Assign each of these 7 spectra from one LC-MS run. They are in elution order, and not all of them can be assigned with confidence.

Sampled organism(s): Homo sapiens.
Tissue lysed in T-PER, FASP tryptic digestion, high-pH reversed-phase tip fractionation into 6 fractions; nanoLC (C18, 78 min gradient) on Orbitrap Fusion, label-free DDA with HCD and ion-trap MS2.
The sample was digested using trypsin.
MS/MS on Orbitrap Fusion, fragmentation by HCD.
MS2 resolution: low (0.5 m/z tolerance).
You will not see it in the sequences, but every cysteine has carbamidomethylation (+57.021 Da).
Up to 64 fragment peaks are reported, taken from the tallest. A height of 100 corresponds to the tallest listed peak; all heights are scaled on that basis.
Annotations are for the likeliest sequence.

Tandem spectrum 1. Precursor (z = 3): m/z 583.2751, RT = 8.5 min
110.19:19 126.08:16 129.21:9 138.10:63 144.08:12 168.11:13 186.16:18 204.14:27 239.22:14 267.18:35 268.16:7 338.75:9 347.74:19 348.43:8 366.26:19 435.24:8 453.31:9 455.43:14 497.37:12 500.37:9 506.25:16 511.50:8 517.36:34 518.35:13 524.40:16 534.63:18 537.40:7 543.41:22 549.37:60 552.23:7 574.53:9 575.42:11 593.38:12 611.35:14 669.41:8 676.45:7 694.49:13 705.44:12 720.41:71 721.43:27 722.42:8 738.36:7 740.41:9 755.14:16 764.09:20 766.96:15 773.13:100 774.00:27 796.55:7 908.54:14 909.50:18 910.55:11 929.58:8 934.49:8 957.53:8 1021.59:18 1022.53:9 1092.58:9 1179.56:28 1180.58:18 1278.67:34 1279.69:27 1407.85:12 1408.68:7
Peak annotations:
* 552.23 = y(3)
* 720.41 = y(5)
* 908.54 = y(7)
* 267.18 = b(2)
* 366.26 = b(3)
* 453.31 = b(4)
* 524.40 = b(5)
* 611.35 = b(6)
* 1278.67 = y(11)-NH3
* 435.24 = b(4)-H2O
* 593.38 = b(6)-H2O
* 347.74 = b(7)-H2O^2
* 909.50 = b(9)-H2O
* 239.22 = a(2)
* 110.19 = imm(H)
* 721.43 = y(5) M+1
* 910.55 = b(9)-H2O M+1
* 1279.69 = y(11)-NH3 M+1
Assignment: HEVSASTQSTPAS[HexNAc]SR
Match confidence: weak
Other candidates: HEVSASTQSTPASS[HexNAc]R (weak)
Localization is not certain.
Protein match: Spectrin beta chain, non-erythrocytic 1 (SPTBN1, Q01082) | Protein positions: 2311-2325 | Precursor neutral mass: 1746.803 Da

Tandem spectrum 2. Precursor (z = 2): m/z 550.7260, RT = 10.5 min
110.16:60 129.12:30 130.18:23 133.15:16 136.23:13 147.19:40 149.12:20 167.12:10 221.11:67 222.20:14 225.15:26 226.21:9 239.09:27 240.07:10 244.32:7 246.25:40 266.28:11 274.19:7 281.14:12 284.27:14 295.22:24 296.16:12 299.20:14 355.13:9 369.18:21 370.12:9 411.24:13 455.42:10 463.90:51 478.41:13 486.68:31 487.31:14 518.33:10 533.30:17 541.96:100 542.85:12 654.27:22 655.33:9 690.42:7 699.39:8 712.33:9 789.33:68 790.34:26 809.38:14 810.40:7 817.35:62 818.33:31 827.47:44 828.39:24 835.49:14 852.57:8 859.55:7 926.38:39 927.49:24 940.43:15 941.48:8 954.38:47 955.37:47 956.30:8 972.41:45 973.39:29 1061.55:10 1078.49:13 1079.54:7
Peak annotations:
* 147.19 = y(1)
* 284.27 = y(2)
* 281.14 = y(4)^2
* 690.42 = y(5)
* 827.47 = y(6)
* 940.43 = y(7)
* 274.19 = b(2)
* 411.24 = b(3)
* 654.27 = b(5)
* 817.35 = b(6)
* 954.38 = b(7)
* 129.12 = y(1)-H2O
* 266.28 = y(2)-H2O
* 809.38 = y(6)-H2O
* 133.15 = a(1)
* 246.25 = a(2)
* 541.96 = parent-H2O^2
* 110.16 = imm(H)
* 136.23 = imm(Y)
* 655.33 = b(5) M+1
* 818.33 = b(6) M+1
* 828.39 = y(6) M+1
* 941.48 = y(7) M+1
Assignment: CLDENYHK and a sodium ion in place of a proton (+21.982 Da), position not fixed by the fragments
Match confidence: strong
Protein match: Homogentisate 1,2-dioxygenase (HGD, Q93099) | Protein positions: 418-425 | Precursor neutral mass: 1099.437 Da

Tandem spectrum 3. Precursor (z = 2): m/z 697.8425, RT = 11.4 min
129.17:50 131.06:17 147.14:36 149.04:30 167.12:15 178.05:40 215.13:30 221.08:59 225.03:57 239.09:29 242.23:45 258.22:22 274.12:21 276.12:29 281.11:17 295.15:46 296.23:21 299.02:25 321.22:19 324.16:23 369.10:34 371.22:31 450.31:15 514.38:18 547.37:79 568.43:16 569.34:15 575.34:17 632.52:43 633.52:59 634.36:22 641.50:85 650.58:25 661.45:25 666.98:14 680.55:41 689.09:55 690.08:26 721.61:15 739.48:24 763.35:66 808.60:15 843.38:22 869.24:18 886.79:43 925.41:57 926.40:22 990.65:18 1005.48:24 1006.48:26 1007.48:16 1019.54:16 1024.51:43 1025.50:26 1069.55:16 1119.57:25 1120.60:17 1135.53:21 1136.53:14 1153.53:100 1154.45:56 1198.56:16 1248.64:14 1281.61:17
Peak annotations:
* 147.14 = y(1)
* 276.12 = y(2)
* 739.48 = y(6)
* 925.41 = y(8)
* 1024.51 = y(9)
* 1153.53 = y(10)
* 1281.61 = y(11)
* 641.50 = y(11)^2
* 242.23 = b(2)
* 371.22 = b(3)
* 1119.57 = b(10)
* 1248.64 = b(11)
* 129.17 = y(1)-H2O
* 258.22 = y(2)-H2O
* 1006.48 = y(9)-H2O
* 1135.53 = y(10)-H2O
* 568.43 = y(10)-H2O^2
* 689.09 = parent-H2O^2
* 926.40 = y(8) M+1
* 1025.50 = y(9) M+1
* 1120.60 = b(10) M+1
* 1154.45 = y(10) M+1
Assignment: IQEVGEPSKEEK and a sodium ion in place of a proton (+21.982 Da), position not fixed by the fragments
Match confidence: strong
Protein match: Translocation protein SEC62 (SEC62, Q99442) | Protein positions: 11-22 | Precursor neutral mass: 1393.670 Da

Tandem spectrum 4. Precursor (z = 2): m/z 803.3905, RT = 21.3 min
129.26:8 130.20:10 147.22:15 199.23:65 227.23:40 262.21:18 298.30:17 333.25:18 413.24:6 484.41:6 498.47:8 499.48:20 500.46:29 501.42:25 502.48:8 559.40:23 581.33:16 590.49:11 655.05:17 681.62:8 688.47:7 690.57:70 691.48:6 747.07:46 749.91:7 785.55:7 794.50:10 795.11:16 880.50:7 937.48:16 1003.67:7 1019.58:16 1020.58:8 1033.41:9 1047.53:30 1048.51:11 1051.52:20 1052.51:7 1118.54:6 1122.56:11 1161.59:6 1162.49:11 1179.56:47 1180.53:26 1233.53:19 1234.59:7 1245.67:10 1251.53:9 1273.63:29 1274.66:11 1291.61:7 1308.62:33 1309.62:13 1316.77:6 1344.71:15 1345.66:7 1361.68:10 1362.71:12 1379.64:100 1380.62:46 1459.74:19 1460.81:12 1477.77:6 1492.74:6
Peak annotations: none
Assignment: no confident match
Precursor neutral mass: 1604.766 Da

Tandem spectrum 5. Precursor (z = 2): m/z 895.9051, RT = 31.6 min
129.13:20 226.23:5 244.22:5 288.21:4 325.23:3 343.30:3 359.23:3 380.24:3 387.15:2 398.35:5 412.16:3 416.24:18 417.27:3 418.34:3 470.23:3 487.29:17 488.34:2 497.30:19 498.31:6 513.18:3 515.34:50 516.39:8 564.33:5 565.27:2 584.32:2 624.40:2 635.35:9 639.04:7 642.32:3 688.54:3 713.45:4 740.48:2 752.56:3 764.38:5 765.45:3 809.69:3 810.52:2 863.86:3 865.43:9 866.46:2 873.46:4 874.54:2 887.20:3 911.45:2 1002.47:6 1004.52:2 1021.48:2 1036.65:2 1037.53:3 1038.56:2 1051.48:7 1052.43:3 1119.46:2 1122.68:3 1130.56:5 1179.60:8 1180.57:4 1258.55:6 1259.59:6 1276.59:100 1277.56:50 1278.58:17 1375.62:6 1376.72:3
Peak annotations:
* 564.33 = y(4)
* 635.35 = y(5)
* 764.38 = y(6)
* 865.43 = y(7)
* 1051.48 = y(8)
* 1122.68 = y(9)
* 1179.60 = y(10)
* 1276.59 = y(11)
* 1375.62 = y(12)
* 688.54 = y(12)^2
* 752.56 = y(13)^2
* 288.21 = b(3)
* 416.24 = b(4)
* 515.34 = b(5)
* 740.48 = b(8)
* 129.13 = y(1)-H2O
* 387.15 = y(3)-NH3
* 1258.55 = y(11)-H2O
* 398.35 = b(4)-H2O
* 497.30 = b(5)-H2O
* 487.29 = a(5)
* 584.32 = a(6)
* 417.27 = b(4) M+1
* 516.39 = b(5) M+1
* 565.27 = y(4) M+1
* 765.45 = y(6) M+1
* 866.46 = y(7) M+1
* 1052.43 = y(8) M+1
* 1180.57 = y(10) M+1
* 1277.56 = y(11) M+1
* 1376.72 = y(12) M+1
Assignment: GN[Deamidated]DKVPGAWTEACEQK
Match confidence: strong
Modifications: deamidation on N2 | Mass error: +0.9 ppm | Protein match: Cytosolic 10-formyltetrahydrofolate dehydrogenase (ALDH1L1, O75891) | Protein positions: 226-241 | Precursor neutral mass: 1789.796 Da | Order taken from the database: G1-D3, C13-K16

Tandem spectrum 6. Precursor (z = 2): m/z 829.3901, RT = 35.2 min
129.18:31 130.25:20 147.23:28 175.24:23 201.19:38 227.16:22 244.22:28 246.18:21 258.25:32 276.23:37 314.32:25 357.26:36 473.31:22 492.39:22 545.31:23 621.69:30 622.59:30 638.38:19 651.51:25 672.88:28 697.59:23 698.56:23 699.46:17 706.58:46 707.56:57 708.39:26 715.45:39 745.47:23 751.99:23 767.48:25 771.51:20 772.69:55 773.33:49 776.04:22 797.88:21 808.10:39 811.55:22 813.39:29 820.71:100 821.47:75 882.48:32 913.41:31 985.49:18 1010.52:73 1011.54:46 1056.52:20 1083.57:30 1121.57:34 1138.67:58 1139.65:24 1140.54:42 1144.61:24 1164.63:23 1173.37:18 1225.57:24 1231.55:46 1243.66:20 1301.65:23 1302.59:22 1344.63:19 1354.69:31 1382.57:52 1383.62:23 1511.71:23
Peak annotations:
* 147.23 = y(1)
* 276.23 = y(2)
* 745.47 = y(7)
* 882.48 = y(8)
* 1010.52 = y(10)
* 1138.67 = y(11)
* 1301.65 = y(12)
* 651.51 = y(12)^2
* 715.45 = y(13)^2
* 773.33 = y(14)^2
* 357.26 = b(3)
* 913.41 = b(8)
* 1083.57 = b(10)
* 1140.54 = b(11)
* 1382.57 = b(13)
* 1511.71 = b(14)
* 129.18 = y(1)-H2O
* 258.25 = y(2)-H2O
* 1121.57 = y(11)-NH3
* 201.19 = a(2)
* 492.39 = a(4)
* 820.71 = parent-H2O^2
* 1011.54 = y(10) M+1
* 1139.65 = y(11) M+1
* 1302.59 = y(12) M+1
* 1383.62 = b(13) M+1
Assignment: IDQYQGADAVGLEEK and a sodium ion in place of a proton (+21.982 Da), position not fixed by the fragments
Match confidence: strong
Protein match: Thioredoxin-like protein 1 (TXNL1, O43396) | Protein positions: 88-102 | Precursor neutral mass: 1656.766 Da

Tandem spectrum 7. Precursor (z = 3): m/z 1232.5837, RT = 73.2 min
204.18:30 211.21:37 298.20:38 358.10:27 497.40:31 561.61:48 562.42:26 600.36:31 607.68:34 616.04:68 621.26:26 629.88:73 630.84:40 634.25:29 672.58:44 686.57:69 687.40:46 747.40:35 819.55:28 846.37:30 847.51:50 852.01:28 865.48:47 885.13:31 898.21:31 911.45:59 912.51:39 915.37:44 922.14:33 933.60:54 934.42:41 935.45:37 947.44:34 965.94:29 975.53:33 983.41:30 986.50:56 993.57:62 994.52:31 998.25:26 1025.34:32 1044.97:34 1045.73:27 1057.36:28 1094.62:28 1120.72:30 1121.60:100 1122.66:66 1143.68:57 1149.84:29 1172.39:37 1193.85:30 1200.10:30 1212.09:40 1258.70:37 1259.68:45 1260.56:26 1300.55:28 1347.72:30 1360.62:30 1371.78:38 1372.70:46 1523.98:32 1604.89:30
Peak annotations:
* 1057.36 = y(17)^2
* 1044.97 = y(26)^3
* 298.20 = b(2)
* 634.25 = b(5)
* 747.40 = b(6)
* 846.37 = b(7)
* 993.57 = b(8)
* 497.40 = b(8)^2
* 1121.60 = b(9)
* 561.61 = b(9)^2
* 1258.70 = b(10)
* 629.88 = b(10)^2
* 1371.78 = b(11)
* 686.57 = b(11)^2
* 986.50 = b(16)^2
* 1143.68 = b(19)^2
* 975.53 = b(8)-H2O or b(24)^3
* 983.41 = y(16)^2 or y(24)^3
* 994.52 = b(8) M+1
* 1122.66 = b(9) M+1
Assignment: HCQHAIVFQHIPLFLESIDEDDDYYFNLSK at M+2
Match confidence: moderate
Other candidates: HCQHAIVFQ[Deamidated]HIPLFLESIDEDDDYYFNLSK at M+1 (very weak)
The extra dalton could be deamidation or an isotope peak.
Protein match: Serine/threonine-protein phosphatase CPPED1 (CPPED1, Q9BRF8) | Protein positions: 196-225 | Precursor neutral mass: 3694.729 Da (M+2 peak)